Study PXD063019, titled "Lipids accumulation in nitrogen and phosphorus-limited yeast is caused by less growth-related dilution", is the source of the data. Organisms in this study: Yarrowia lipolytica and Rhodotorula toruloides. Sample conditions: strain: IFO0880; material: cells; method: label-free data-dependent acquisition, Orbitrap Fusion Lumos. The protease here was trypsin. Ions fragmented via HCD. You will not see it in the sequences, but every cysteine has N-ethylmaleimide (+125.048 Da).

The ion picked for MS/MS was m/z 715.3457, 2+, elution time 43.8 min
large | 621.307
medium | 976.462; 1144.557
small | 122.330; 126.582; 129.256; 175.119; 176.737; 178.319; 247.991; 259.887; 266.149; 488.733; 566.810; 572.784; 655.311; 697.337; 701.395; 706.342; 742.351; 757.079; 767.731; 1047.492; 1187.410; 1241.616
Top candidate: STPPAPHSPYYGR
Confidence: almost certain, 99%
Other candidates: none
Bonds covered: 7 of 12
Specificity: one end was not made by the enzyme
Residues the ladder does not order: S1-T2, P6-H7, P9-G12
Fragment ions:
  175.119 y1
  266.149 PPA internal
  488.733 y8^2
  572.784 y10^2
  621.307 y11^2
  655.311 y5
  706.342 precursor-H2O^2
  742.351 y6
  976.462 y8
  1047.492 y9
  1144.557 y10
  1241.616 y11